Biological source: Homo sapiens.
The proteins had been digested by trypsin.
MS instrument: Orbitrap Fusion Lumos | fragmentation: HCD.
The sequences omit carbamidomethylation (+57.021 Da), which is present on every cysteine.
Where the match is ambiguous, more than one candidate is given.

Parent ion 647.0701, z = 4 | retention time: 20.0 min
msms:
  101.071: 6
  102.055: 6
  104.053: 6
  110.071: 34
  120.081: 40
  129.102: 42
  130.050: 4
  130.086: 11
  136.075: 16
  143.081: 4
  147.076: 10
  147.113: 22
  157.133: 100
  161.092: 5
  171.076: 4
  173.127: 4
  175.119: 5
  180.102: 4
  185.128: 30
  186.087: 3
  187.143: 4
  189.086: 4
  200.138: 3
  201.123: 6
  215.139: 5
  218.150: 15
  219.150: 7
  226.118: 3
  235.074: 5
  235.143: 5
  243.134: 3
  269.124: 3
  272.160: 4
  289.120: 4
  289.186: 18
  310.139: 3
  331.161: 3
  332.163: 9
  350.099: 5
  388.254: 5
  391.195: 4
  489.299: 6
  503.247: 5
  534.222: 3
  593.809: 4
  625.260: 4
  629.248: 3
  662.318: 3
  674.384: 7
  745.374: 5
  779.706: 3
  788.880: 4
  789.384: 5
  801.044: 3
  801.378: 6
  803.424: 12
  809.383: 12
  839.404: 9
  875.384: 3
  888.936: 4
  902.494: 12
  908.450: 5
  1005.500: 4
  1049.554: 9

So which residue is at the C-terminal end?
Lysine (K).

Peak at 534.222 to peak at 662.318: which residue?
Observed difference: 128.096. Matching residue: lysine (K). Residue mass: 128.095.

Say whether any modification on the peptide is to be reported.
Yes. To be listed: oxidation on M3.

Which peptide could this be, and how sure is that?
AIM[+15.9949]SDKFVTSTSDHFVEGQTVAAK (confidence 99%)

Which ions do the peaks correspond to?
101.071 imm Q, 102.055 imm E, 104.053 imm M, 110.071 imm H, 120.081 imm F, 129.102 y1-18, 130.086 y1-17, 143.081 internal AA, 147.113 y1, 157.133 a2, 161.092 internal TS-28, 171.076 internal TS-18, 185.128 b2, 186.087 internal GQ, 189.086 internal TS, 200.138 y2-18, 201.123 y2-17, 218.150 y2, 235.074 internal M[+15.9949]S, 272.160 y3-17, 289.186 y3, 331.161 internal SDK, 332.163 b3, 350.099 internal M[+15.9949]SD, 388.254 y4, 391.195 internal DKF, 489.299 y5, 534.222 b5, 593.809 y11^2, 662.318 b6, 674.384 y7, 745.374 y14^2, 788.880 y15^2, 789.384 y15^2 iso1, 801.044 y22^3, 801.378 y22^3 iso1, 803.424 y8, 809.383 b7, 839.404 y16^2, 888.936 y17^2, 902.494 y9, 908.450 b8, 1049.554 y10

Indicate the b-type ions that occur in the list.
b2, b3, b5, b6, b7 and b8.

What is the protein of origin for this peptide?
Protein RRP5 homolog (PDCD11, Q14690), residues 759 to 782.

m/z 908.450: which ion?
The m/z 908.450 peak is b8, meaning the first 8 residues (AIMSDKFV), charge 1+.